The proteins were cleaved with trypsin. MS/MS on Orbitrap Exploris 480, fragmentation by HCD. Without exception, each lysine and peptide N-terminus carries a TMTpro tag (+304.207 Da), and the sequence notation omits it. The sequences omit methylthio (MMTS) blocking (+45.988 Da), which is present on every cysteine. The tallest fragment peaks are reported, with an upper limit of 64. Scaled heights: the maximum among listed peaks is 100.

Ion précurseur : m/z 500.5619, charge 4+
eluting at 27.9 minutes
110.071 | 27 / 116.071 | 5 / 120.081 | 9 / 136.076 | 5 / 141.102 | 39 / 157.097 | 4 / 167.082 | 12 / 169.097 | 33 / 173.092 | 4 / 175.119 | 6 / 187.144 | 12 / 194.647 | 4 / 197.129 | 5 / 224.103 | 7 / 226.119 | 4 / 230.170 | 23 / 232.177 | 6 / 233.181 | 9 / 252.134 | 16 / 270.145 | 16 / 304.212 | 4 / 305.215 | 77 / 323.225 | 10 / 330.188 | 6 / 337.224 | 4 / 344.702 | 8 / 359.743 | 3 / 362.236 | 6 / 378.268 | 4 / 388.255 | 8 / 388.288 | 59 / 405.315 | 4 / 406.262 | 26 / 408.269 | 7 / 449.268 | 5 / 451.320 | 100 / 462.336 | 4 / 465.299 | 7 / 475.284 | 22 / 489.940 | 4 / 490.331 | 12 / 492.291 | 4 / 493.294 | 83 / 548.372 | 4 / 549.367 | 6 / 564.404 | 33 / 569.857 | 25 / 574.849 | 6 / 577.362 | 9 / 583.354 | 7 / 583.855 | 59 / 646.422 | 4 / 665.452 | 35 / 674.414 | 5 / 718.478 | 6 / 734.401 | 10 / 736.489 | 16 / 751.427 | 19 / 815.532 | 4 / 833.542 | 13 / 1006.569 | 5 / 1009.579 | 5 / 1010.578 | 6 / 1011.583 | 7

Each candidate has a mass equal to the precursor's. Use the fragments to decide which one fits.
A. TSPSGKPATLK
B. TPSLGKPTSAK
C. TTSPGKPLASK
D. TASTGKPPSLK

Candidate A.

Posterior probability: 99%
Fragment ions: y1 at 451.320, b2 at 493.294, whole tag at 305.215, b6^2 at 583.855, internal PA-CO at 141.102, y3 at 665.452, y2 at 564.404, internal PA at 169.097, b1 at 406.262, b2-H2O at 475.284, y4 at 736.489, internal PAT-H2O at 252.134, internal PAT at 270.145, y5 at 833.542, internal GK at 490.331, b5 at 734.401, internal SGK at 577.362, y5-H2O^2 at 408.269, a2 at 465.299, b6-H2O^2 at 574.849, y4-H2O at 718.478, internal PSGK at 674.414, internal AT at 173.092, y5-H2O at 815.532, a1 at 378.268, internal GK-CO at 462.336, y4-H2O^2 at 359.743